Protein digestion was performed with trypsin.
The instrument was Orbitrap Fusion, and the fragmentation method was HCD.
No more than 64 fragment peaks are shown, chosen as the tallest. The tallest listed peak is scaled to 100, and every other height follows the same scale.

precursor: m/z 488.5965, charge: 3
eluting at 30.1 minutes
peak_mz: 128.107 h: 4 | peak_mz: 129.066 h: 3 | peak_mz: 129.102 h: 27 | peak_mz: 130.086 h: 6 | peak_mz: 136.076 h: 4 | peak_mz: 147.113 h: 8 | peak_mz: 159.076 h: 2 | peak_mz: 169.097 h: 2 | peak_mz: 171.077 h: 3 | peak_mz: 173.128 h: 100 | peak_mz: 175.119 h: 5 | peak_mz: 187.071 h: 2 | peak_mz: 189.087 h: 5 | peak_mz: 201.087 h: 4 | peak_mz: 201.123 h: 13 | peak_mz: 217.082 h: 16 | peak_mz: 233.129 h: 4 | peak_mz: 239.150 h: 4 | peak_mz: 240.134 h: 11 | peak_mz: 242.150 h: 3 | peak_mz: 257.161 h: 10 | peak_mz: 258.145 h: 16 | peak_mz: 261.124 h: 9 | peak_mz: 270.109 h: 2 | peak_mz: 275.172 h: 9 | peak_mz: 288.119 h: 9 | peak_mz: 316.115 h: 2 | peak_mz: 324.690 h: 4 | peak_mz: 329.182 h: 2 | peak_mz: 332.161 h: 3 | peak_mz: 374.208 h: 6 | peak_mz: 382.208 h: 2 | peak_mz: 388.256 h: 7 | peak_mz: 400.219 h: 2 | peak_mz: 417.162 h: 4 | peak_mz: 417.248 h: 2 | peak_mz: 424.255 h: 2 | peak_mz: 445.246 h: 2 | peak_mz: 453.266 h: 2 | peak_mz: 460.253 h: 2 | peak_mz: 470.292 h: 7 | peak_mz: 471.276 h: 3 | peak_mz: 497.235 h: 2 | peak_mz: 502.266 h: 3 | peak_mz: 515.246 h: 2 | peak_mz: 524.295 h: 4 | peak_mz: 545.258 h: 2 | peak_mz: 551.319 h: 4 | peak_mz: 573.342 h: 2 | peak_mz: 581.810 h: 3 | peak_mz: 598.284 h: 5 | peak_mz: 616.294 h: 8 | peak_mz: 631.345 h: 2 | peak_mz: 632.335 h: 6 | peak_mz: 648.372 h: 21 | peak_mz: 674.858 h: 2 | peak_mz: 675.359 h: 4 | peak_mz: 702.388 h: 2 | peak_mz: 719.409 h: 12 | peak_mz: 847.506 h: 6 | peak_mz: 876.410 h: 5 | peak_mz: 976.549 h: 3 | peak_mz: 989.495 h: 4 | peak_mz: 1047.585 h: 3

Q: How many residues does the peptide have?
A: 13 residues in total.

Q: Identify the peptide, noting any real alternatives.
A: SLTDAEKAPYIQK
How sure: firm

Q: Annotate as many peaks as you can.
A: 129.102: y(1)-H2O, 130.086: y(1)-NH3, 136.076: immonium Y, 147.113: y(1), 159.076: internal-DA-CO, 169.097: internal-AP, 173.128: a(2), 187.071: internal-DA, 189.087: internal-TD-CO, 201.087: internal-AE, 201.123: b(2), 217.082: internal-TD, 233.129: internal-PY-CO, 242.150: internal-IQ, 257.161: y(2)-H2O, 258.145: y(2)-NH3, 261.124: internal-PY, 270.109: internal-TDA-H2O, 275.172: y(2), 288.119: internal-TDA, 316.115: internal-DAE, 324.690: y(5)²⁺, 329.182: internal-AEK, 332.161: internal-APY, 374.208: internal-PYI, 388.256: y(3), 400.219: internal-AEKA, 417.162: internal-TDAE, 424.255: y(7)²⁺, 445.246: internal-APYI, 460.253: internal-KAPY, 502.266: internal-PYIQ, 524.295: y(9)²⁺, 551.319: y(4), 581.810: y(10)²⁺, 631.345: y(5)-NH3, 632.335: y(11)²⁺, 648.372: y(5), 702.388: y(6)-NH3, 719.409: y(6), 847.506: y(7), 976.549: y(8), 1047.585: y(9)

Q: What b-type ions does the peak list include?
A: b2.